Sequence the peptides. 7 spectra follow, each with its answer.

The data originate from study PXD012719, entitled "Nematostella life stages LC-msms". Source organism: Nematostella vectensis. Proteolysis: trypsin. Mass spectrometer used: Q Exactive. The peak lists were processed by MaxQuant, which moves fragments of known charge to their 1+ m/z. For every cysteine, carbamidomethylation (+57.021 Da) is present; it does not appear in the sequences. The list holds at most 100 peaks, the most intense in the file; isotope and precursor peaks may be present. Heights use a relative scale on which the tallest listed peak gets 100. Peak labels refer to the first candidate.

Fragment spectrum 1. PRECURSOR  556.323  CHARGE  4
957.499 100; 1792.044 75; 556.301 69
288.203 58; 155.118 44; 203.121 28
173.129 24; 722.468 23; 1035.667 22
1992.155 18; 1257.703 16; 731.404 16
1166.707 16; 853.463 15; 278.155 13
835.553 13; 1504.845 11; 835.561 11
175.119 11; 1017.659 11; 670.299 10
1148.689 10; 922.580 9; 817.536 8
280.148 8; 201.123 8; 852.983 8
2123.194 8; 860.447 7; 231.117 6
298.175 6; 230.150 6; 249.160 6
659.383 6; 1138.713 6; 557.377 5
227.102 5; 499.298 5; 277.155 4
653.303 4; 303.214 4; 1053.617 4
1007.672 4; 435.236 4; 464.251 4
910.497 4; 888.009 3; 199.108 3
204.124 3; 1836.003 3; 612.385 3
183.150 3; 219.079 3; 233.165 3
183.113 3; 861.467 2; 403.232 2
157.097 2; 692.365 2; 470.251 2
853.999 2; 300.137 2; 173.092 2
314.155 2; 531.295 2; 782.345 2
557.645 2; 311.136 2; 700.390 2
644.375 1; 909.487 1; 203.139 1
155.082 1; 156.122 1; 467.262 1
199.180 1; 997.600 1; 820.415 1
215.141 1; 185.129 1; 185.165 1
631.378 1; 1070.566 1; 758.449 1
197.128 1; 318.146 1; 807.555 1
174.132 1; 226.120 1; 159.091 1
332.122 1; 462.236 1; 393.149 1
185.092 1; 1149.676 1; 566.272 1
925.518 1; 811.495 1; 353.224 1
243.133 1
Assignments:
mz,ion
175.119,y1 +R
288.203,y2 +I
403.232,y3 +D
531.295,y4 +Q
644.375,y5 +L
731.404,y6 +S
860.447,y7 +E
957.499,y8 +P
1792.044,y15
1992.155,y17 +SL
2123.194,y18 +M
231.117,b2 +VM
318.146,b3 +S
470.251,y8-H2O 2+
888.009,y15-NH3 2+
300.137,b3-H2O
203.121,a2
173.129,int. SL-CO
183.113,int. SL-H2O
199.108,int. PE-CO
201.123,int. SL
219.079,int. MS
227.102,int. PE
298.175,int. SLP
722.468,int. PIRINK
174.132,int. SL-CO isotope
204.124,a2 isotope
Top hit: VMSLPIRINKLPESLQDIR, probability 99%
Matched intensity: 50%
Protein's organism: Nematostella vectensis
Observed mass: 2221.263 Da

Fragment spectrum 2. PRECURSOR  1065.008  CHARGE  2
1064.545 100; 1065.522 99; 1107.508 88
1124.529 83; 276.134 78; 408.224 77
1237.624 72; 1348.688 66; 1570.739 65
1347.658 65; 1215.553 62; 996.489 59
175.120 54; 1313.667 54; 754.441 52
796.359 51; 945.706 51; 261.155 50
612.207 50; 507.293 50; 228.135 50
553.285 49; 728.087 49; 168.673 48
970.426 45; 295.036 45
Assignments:
mz,ion
261.155,y2 +NK
408.224,y3 +F
507.293,y4 +V
796.359,y6 +CE
996.489,y8 +SI
1124.529,y9 +Q
1237.624,y10 +I
1107.508,y9-NH3
Top hit: NSVNGSWFIQSICEVFNK, probability 90%
Matched intensity: 33%
Protein's organism: Nematostella vectensis
Observed mass: 2128.001 Da

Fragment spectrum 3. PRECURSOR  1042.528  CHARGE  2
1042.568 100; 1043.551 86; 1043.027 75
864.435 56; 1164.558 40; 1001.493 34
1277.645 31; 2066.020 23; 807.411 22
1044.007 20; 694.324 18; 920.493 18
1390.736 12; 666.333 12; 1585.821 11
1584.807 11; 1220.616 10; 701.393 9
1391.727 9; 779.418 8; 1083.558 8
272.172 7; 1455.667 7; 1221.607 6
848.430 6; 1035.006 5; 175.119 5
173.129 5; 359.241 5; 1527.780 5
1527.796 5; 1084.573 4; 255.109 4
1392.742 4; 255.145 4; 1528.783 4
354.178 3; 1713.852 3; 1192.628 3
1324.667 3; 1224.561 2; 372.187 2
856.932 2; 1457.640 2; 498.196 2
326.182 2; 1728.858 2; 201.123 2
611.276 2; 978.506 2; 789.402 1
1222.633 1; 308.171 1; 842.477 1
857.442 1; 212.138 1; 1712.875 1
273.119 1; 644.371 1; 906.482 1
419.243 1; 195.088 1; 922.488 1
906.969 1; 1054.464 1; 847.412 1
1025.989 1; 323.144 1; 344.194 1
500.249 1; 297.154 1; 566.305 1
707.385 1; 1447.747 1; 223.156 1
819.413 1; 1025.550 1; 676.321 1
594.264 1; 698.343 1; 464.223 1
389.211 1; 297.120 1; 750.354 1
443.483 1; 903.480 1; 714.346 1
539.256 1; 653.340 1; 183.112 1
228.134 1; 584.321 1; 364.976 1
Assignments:
mz,ion
175.119,y1 +R
272.172,y2 +P
419.243,y3 +F
566.305,y4 +F
653.340,y5 +S
864.435,y7 +PN
1001.493,y8 +H
1164.558,y9 +Y
1277.645,y10 +I
1390.736,y11 +L
1527.780,y12 +H
1584.807,y13 +G
1712.875,y14 +Q
856.932,y14 2+
978.506,y17 2+ +GSV
273.119,b4
372.187,b5 +V
500.249,b6 +Q
694.324,b8 +GH
807.411,b9 +L
920.493,b10 +I
1083.558,b11 +Y
1220.616,b12 +H
255.145,y2-NH3
750.354,y6-NH3
847.412,y7-NH3
848.430,y14-NH3 2+
255.109,b4-H2O
354.178,b5-H2O
539.256,b7-H2O
676.321,b8-H2O
789.402,b9-H2O
344.194,a5
666.333,a8
779.418,a9
1192.628,a12
195.088,int. GH
228.134,int. VQ
308.171,int. GHL
323.144,int. QGH
1391.727,y11 isotope
1528.783,y12 isotope
1585.821,y13 isotope
Top hit: AGGSVQGHLIYHPNSFFPR, probability 99%
Matched intensity: 48%
Protein's organism: Nematostella vectensis
Observed mass: 2083.041 Da

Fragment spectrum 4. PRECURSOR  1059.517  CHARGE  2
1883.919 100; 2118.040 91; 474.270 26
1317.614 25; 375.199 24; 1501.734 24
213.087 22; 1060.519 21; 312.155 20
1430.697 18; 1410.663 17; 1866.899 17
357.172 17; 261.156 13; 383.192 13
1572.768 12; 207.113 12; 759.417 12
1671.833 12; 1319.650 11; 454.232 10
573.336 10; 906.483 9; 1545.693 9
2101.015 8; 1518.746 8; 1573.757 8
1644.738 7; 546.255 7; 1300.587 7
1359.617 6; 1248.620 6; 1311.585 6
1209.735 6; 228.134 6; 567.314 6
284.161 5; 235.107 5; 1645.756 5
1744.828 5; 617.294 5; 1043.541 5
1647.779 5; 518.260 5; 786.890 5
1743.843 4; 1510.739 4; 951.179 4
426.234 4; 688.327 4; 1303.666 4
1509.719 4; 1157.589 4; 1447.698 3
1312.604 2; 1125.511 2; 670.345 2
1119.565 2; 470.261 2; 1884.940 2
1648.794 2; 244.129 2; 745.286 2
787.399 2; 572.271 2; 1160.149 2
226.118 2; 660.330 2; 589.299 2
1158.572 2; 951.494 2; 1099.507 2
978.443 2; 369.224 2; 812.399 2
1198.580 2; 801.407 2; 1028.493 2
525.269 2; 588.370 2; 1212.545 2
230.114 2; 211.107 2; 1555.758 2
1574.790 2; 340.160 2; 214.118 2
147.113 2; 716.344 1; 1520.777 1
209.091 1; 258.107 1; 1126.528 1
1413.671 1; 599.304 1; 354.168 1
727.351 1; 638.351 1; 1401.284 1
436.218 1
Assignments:
mz,ion
147.113,y1 +K
261.156,y2 +N
375.199,y3 +N
474.270,y4 +V
573.336,y5 +V
759.417,y6 +W
906.483,y7 +F
1043.541,y8 +H
1157.589,y9 +N
1317.614,y10 +C
1430.697,y11 +L
1501.734,y12 +A
1572.768,y13 +A
786.890,y13 2+
1671.833,y14 +V
1883.919,y16 +PD
235.107,b2 +AY
546.255,b5 +PDV
617.294,b6 +A
688.327,b7 +A
801.407,b8 +L
1212.545,b11 +CNH
1359.617,b12 +F
1545.693,b13 +W
1743.843,b15 +VV
244.129,y2-NH3
1300.587,y10-NH3
1413.671,y11-NH3
1555.758,y13-NH3
1866.899,y16-NH3
207.113,a2
518.260,a5
589.299,a6
660.330,a7
213.087,int. PD
214.118,int. VN
312.155,int. PDV
383.192,int. PDVA
454.232,int. PDVAA
567.314,int. PDVAAL
Top hit: AYPDVAALCNHFWVVNNK, probability 99%
Matched intensity: 59%
Protein's organism: Nematostella vectensis
Observed mass: 2117.019 Da

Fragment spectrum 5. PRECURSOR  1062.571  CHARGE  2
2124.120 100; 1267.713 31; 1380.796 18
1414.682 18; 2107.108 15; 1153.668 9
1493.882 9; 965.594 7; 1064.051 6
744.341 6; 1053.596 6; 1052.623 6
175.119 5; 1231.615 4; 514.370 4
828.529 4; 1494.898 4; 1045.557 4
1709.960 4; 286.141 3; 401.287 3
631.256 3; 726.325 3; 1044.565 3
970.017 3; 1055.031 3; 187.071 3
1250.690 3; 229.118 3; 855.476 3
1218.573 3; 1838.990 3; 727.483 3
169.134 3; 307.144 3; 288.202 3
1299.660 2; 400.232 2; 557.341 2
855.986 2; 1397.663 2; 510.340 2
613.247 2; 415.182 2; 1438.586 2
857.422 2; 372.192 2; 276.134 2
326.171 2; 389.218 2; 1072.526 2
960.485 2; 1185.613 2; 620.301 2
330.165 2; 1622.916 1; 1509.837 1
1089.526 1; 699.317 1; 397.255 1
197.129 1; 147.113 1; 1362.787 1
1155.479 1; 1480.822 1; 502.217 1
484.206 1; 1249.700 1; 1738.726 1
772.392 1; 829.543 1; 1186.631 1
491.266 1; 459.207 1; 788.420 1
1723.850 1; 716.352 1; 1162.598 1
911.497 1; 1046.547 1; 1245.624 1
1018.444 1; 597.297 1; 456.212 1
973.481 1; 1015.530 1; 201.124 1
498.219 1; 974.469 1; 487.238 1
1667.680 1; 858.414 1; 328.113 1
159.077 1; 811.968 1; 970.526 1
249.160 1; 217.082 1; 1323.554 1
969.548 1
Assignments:
mz,ion
175.119,y1 +R
288.202,y2 +L
401.287,y3 +L
514.370,y4 +L
727.483,y6 +NV
828.529,y7 +T
965.594,y8 +H
1052.623,y9 +S
1153.668,y10 +T
1267.713,y11 +N
1380.796,y12 +I
1493.882,y13 +L
1622.916,y14 +E
811.968,y14 2+
1709.960,y15 +S
855.476,y15 2+
1838.990,y16 +E
969.548,y17 2+ +V
187.071,b2 +GE
286.141,b3 +V
415.182,b4 +E
502.217,b5 +S
631.256,b6 +E
744.341,b7 +L
857.422,b8 +I
1072.526,b10 +NT
1397.663,b13 +SHT
1723.850,b16 +NVL
1249.700,y11-H2O
1250.690,y11-NH3
1362.787,y12-H2O
911.497,y16-NH3 2+
484.206,b5-H2O
613.247,b6-H2O
726.325,b7-H2O
159.077,a2
2124.120,prec
201.124,int. EV-CO
217.082,int. ES
229.118,int. EV
330.165,int. SEL
459.207,int. ESEL
1494.898,y13 isotope
Top hit: GEVESELINTSHTNVLLLR, probability 99%
Matched intensity: 68%
Protein's organism: Nematostella vectensis
Observed mass: 2123.127 Da

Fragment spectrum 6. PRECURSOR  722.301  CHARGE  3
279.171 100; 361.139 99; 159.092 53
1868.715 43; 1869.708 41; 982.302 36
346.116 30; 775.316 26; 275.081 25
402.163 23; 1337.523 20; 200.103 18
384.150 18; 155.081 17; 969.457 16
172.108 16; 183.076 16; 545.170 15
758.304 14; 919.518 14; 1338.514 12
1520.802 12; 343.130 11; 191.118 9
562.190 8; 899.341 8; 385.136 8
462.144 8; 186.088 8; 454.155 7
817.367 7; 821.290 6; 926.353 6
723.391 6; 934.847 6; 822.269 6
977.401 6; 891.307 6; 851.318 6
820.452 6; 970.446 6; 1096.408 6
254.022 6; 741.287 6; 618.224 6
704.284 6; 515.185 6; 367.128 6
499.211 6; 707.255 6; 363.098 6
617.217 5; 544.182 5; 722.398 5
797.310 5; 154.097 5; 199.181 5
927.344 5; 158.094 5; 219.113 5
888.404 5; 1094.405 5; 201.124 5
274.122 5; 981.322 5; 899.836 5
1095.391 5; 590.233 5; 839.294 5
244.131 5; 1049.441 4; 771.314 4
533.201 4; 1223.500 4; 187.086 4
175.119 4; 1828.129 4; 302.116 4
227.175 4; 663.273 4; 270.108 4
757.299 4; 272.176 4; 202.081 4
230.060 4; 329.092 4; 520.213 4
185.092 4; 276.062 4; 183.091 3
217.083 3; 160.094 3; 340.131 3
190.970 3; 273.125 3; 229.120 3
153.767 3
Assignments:
mz,ion
279.171,y2 +FL
200.103,b2 +QA
402.163,b4 +SD
562.190,b5 +C
839.294,b7 +YN
771.314,b12 2+
851.318,b13 2+ +C
183.076,b2-NH3
270.108,b3-NH3
384.150,b4-H2O
385.136,b4-NH3
544.182,b5-H2O
545.170,b5-NH3
707.255,b6-H2O
821.290,b7-H2O
822.269,b7-NH3
981.322,b8-H2O
982.302,b8-NH3
1094.405,b9-H2O
1095.391,b9-NH3
1223.500,b10-NH3
1337.523,b11-H2O
899.341,b14-H2O 2+
1868.715,b15-H2O
934.847,b15-H2O 2+
172.108,a2
158.094,int. NA-CO
186.088,int. NA
191.118,int. AF-CO
219.113,int. AF
244.131,int. KD
274.122,int. CL
275.081,int. NC
276.062,int. DC
302.116,int. DW
346.116,int. CNA
363.098,int. SDC
462.144,int. DWC
159.092,immonium W
160.094,immonium W isotope
899.836,b14-H2O 2+ isotope
1869.708,b15-H2O isotope
Top hit: QASDCYNCLKDWCNAFL, probability 90%
Matched intensity: 58%
Protein's organism: Nematostella vectensis
Observed mass: 2163.881 Da

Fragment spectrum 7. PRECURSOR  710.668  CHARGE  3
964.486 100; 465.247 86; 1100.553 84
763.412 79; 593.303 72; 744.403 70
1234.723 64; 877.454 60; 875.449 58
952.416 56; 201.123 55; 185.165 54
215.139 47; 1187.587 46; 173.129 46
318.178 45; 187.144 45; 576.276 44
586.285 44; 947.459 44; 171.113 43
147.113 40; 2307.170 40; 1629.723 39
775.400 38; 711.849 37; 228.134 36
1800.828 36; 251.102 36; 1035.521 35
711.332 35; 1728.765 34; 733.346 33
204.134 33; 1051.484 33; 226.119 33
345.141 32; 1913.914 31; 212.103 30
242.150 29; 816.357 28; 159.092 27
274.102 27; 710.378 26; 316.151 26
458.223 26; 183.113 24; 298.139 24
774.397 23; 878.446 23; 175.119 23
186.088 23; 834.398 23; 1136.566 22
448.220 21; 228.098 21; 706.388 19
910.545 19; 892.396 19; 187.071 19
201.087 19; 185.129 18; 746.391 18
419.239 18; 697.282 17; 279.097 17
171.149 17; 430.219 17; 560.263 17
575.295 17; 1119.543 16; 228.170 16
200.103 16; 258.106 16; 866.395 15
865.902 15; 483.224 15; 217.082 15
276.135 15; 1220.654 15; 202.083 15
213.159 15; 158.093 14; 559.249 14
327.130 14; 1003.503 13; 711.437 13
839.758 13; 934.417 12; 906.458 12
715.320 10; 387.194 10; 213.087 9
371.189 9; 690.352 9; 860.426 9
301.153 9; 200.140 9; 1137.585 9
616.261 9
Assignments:
mz,ion
147.113,y1 +K
204.134,y2 +G
318.178,y3 +N
465.247,y4 +F
593.303,y5 +Q
706.388,y6 +L
763.412,y7 +G
877.454,y8 +N
964.486,y9 +S
1035.521,y10 +A
1136.566,y11 +T
201.123,b2 +LS
316.151,b3 +D
387.194,b4 +A
458.223,b5 +A
586.285,b6 +Q
733.346,b7 +F
834.398,b8 +T
301.153,y3-NH3
448.220,y4-NH3
576.276,y5-NH3
746.391,y7-NH3
860.426,y8-NH3
947.459,y9-NH3
1119.543,y11-NH3
183.113,b2-H2O
298.139,b3-H2O
173.129,a2
274.102,int. SDA
345.141,int. SDAA
Top hit: LSDAAQFTCTASNGLQFNGK, probability 99%
Matched intensity: 38%
Protein's organism: Nematostella vectensis
Observed mass: 2128.982 Da